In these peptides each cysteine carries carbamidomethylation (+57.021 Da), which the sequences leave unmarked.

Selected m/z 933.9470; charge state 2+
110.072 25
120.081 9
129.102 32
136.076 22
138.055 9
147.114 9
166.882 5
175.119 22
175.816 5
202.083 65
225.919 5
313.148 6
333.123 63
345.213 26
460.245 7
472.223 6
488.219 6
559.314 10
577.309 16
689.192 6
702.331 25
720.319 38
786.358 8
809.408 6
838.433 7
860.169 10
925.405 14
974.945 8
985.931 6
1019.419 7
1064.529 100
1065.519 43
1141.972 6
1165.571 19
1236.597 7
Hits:
* SNMLANATPGTSYVDPTK: confident, 99%
Modifications: none; Calculated mass: 1865.8829 Da; Taxon: Trypanosoma brucei
Matched peaks:
110.072 25 ?
120.081 9 ?
129.102 32 y_1-H2O
136.076 22 Y immonium
138.055 9 ?
147.114 9 y_1
166.882 5 ?
175.119 22 ?
175.816 5 ?
202.083 65 b_2
225.919 5 ?
313.148 6 ?
333.123 63 b_3
345.213 26 y_3
460.245 7 y_4
472.223 6 ?
488.219 6 ?
559.314 10 y_5
577.309 16 ?
689.192 6 ?
702.331 25 b_7
720.319 38 ?
786.358 8 b_8-NH3
809.408 6 y_7
838.433 7 ?
860.169 10 ?
925.405 14 ?
974.945 8 ?
985.931 6 ?
1019.419 7 ?
1064.529 100 y_10
1065.519 43 ?
1141.972 6 ?
1165.571 19 y_11
1236.597 7 y_12

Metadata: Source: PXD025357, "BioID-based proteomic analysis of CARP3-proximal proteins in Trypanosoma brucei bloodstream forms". The sample material stems from Trypanosoma brucei. BioID streptavidin enrichment; short SDS-PAGE single band, reduction, alkylation, in-gel trypsin digest; nanoLC C18 108 min gradient on Q Exactive, positive mode, top-12 data-dependent HCD. Conditions of this sample: material: cells; time: bloodstream form. The peptides come from proteins digested with trypsin. Note that the instrument was Q Exactive. Where isotope peaks gave a fragment's charge, it was converted to its singly charged m/z.